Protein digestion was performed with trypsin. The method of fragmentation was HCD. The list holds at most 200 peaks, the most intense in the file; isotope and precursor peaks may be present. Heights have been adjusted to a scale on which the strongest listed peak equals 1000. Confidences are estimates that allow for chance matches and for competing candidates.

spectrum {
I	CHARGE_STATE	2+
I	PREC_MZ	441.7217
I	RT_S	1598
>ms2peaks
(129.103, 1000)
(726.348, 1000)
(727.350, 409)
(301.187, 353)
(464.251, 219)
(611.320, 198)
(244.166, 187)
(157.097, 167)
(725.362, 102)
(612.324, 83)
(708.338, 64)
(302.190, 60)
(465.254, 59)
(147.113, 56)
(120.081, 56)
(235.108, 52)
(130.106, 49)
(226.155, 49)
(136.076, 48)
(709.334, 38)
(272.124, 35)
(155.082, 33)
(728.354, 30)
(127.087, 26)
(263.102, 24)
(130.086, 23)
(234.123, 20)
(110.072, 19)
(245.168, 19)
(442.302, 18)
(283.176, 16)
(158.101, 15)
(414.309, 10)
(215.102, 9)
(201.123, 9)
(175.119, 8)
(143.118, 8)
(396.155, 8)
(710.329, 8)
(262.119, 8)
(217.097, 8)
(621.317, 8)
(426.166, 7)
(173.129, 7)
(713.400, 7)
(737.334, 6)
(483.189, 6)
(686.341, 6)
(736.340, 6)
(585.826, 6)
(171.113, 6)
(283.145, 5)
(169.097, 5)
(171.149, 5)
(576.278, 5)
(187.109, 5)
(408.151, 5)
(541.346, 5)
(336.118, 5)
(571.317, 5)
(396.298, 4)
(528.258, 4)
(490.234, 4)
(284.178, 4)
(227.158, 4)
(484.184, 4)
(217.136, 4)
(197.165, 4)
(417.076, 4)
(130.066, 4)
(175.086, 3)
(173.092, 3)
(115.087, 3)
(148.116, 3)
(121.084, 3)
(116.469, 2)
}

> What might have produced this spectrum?
  GVN[+0.9840]FYGPK - 99%

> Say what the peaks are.
147.11 (y1 +K), 244.17 (y2 +P), 301.19 (y3 +G), 464.25 (y4 +Y), 611.32 (y5 +F), 726.35 (y6 +N[+0.9840]), 157.10 (b2 +GV), 272.12 (b3 +N[+0.9840]), 130.09 (y1-17), 226.16 (y2-18), 283.18 (y3-18), 129.10 (a2), 127.09 (internal GP-28), 155.08 (internal GP), 187.11 (internal VN[+0.9840]-28), 215.10 (internal VN[+0.9840]), 235.11 (internal N[+0.9840]F-28), 263.10 (internal N[+0.9840]F), 426.17 (internal N[+0.9840]FY), 483.19 (internal N[+0.9840]FYG), 120.08 (imm(F)), 136.08 (imm(Y)), 121.08 (imm(F) iso1), 130.11 (a2 iso1), 148.12 (y1 iso1), 158.10 (b2 iso1), 227.16 (y2-18 iso1), 245.17 (y2 iso1), 284.18 (y3-18 iso1), 302.19 (y3 iso1), 465.25 (y4 iso1), 612.32 (y5 iso1), 727.35 (y6 iso1), 728.35 (y6 iso2)

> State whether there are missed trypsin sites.
No site was missed.

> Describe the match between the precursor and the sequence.
The calculated m/z comes out at 441.7214, for an error of +0.6 ppm.

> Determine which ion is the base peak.
The ion a2 accounts for m/z 129.103: the first 2 residues (GV), charge 1+, minus CO.

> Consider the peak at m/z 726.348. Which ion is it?
The ion y6 gives the peak at m/z 726.348; it corresponds to the last 6 residues (NFYGPK), charge 1+.